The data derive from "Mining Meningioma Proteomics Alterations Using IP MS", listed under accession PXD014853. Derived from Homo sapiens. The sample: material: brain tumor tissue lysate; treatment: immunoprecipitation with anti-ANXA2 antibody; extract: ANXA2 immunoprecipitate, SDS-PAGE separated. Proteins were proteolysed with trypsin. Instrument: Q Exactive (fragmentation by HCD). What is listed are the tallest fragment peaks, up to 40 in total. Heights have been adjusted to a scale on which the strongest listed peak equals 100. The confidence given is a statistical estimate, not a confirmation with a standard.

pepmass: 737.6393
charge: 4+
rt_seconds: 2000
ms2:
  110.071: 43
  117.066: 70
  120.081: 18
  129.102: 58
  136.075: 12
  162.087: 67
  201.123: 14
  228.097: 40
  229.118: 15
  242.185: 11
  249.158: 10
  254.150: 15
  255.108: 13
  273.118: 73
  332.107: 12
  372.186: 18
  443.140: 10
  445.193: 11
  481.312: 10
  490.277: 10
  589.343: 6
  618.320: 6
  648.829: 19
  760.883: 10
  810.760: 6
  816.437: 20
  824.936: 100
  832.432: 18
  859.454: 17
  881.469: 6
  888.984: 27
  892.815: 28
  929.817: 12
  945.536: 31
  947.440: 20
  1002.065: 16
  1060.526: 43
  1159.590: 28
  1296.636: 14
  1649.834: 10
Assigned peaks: imm H at 110.071, a1 at 117.066, y1-H2O at 129.102, internal VE-CO at 201.123, internal VE at 229.118, internal LK at 242.185, internal PGV at 254.150, b2-H2O at 255.108, b2 at 273.118, internal TDD at 332.107, b3 at 372.186, y4-NH3 at 445.193, internal PGVVH at 490.277, internal PGVVHV at 589.343, y5 at 618.320, y11++ at 648.829, y22+++ at 816.437, y15++ at 824.936, y23+++ at 859.454, y16++ at 888.984, y17++ at 945.536, y8 at 947.440, y18++ at 1002.065, y9 at 1060.526, y10 at 1159.590, y11 at 1296.636
Rank 1: (+57.02)-SQVETDDLILKPGVVHVIDVDRGEEK [0.65] / other [0.35]
Observed mass: 2946.528 Da